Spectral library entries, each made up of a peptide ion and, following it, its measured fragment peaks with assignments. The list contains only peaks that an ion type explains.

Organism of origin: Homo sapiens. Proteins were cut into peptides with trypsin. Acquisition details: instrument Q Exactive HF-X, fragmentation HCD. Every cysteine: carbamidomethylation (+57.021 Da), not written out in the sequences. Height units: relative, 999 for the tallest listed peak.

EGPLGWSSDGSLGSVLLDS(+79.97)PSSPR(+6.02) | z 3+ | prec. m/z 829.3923
213.159 (108) int(VL); 229.120 (105) int(LD); 266.115 (125) b3-18; 278.193 (518) y2; 309.669 (132) y6-98(2+); 365.224 (343) y3; 436.222 (356) b5-18; 472.717 (102) y8(2+)
529.246 (162) y9(2+); 549.309 (899) y5; 618.336 (266) y6-98; 622.298 (203) y11(2+); 640.312 (372) b6; 716.314 (218) y6; 727.339 (131) b7; 733.358 (999) y7-98
831.335 (667) y7; 846.440 (797) y8-98; 944.420 (490) y8; 959.528 (479) y9-98; 1055.442 (264) b11-18; 1057.482 (504) y9; 1073.459 (299) b11; 1156.574 (138) y10
1243.574 (156) b13; 1300.625 (126) y12; 1312.586 (613) b14-18; 1330.596 (206) b14
Match confidence: 0.99

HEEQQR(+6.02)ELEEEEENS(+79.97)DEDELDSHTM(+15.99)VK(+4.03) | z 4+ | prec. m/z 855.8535
267.109 (196) b2; 361.695 (91) y6(2+); 419.209 (77) y7(2+); 475.748 (86) y8(2+); 498.291 (103) y4; 540.273 (66) y9(2+); 593.284 (127) b9(2+); 635.349 (69) y5
657.808 (108) b10(2+); 662.305 (66) y11(2+); 722.333 (194) b11(2+); 773.410 (120) y7-64; 786.848 (276) b12(2+); 811.355 (161) y14-98(2+); 831.364 (752) precursor-98(4+); 831.614 (999) precursor-98(4+) M+1
831.864 (944) precursor-98(4+) M+2; 837.402 (278) y7; 851.369 (435) b13(2+); 851.599 (148) precursor-17(4+); 899.385 (70) b14-18(2+); 908.387 (142) b14(2+); 943.428 (92) b7; 950.493 (151) y8
1000.418 (112) b16-98(2+); 1064.938 (69) b17-98(2+); 1079.526 (66) y9; 1122.454 (114) b18-98(2+); 1122.950 (191) b18-98(2+) M+1; 1186.985 (119) b19-98(2+); 1194.560 (97) y10; 1235.961 (94) b19(2+)
Match confidence: 0.99

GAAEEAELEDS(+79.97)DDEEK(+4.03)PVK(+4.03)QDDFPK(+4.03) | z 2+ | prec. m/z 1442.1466
201.088 (23) int(AE); 230.180 (27) y2-18; 248.191 (73) y2; 330.129 (32) int(AEE); 395.259 (141) y3; 440.177 (25) b5-18; 458.188 (24) b5; 510.287 (79) y4
529.226 (40) b6; 625.315 (36) y5; 640.261 (22) b7-18; 658.268 (70) b7; 753.364 (50) y6; 771.349 (67) b8; 885.492 (49) y7; 900.399 (56) b9
1015.424 (44) b10; 1063.611 (32) y9-18; 1081.614 (168) y9; 1164.572 (36) y20-98(2+); 1196.028 (33) b22-98(2+); 1269.568 (40) b23-98(2+); 1318.568 (20) b23(2+); 1329.133 (19) y23-98(2+)
1393.152 (999) precursor-98(2+); 1433.135 (36) precursor-18(2+); 1453.817 (25) y12-18; 1471.829 (49) y12; 1572.597 (22) b15-98; 1586.846 (45) y13; 1704.693 (36) b16-98; 1770.896 (41) y15-98
1868.868 (29) y15; 1885.933 (60) y16-98; 2014.969 (40) y17-98; 2128.059 (37) y18-98; 2391.043 (59) b22-98
Match confidence: 0.99

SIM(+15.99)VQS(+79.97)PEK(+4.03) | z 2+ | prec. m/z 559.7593
201.123 (644) b2; 348.160 (487) b3; 377.235 (552) y3; 446.256 (346) y4-98; 574.314 (345) y5-98; 673.382 (750) y6-98; 771.359 (497) y6; 820.416 (958) y7-98
854.395 (643) y7-64; 918.391 (999) y7
Match confidence: 0.99

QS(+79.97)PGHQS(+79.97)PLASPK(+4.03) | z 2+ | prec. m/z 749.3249
230.181 (250) y2-18; 248.191 (999) y2; 335.223 (692) y3; 406.262 (208) y4; 552.810 (317) y11-98(2+); 570.176 (97) b5-17; 592.798 (72) y11-18(2+); 601.802 (483) y11(2+)
616.394 (454) y6; 685.426 (112) y7-98; 698.230 (138) b6-17; 740.321 (148) precursor-18(2+); 740.815 (490) precursor-17(2+); 1104.605 (83) y11-98; 1202.593 (85) y11
Match confidence: 0.99